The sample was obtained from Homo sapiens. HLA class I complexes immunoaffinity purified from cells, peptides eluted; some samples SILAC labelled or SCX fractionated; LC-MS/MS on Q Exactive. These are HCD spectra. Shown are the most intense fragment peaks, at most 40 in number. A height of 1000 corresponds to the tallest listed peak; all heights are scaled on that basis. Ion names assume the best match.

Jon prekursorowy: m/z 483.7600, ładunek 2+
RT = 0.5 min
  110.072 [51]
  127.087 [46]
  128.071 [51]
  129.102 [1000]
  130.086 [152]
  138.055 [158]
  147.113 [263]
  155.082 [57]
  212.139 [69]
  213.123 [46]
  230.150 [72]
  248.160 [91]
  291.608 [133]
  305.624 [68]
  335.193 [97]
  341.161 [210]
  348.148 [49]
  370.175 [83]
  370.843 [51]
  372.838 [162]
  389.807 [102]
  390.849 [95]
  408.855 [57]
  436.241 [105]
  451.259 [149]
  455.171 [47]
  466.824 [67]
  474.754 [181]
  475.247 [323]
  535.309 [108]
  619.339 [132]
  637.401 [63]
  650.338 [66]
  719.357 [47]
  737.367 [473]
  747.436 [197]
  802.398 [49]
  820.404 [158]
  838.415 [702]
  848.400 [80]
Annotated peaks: 147.113: y1 +K, 248.160: y2 +T, 335.193: y3 +S, 436.241: y4 +T, 535.309: y5 +V, 650.338: y6 +D, 737.367: y7 +S, 838.415: y8 +T, 230.150: b2 +KT, 719.357: b7, 820.404: b8 +T, 129.102: y1-18, 130.086: y1-17, 212.139: b2-18, 213.123: b2-17, 802.398: b8-18, 474.754: parent-18(2+), 475.247: parent-17(2+)
Top hit: KTSDVTSTK, very high
Mods: none | Molecular formula: C39H71N11O17 | Mass error: +2.6 ppm | Source protein: Probable ATP-dependent RNA helicase DDX6 (DDX6, P26196) | Position in protein: 86-94 | Species: Homo sapiens | Neutral mass: 965.505 Da | Stretches of unproven order: none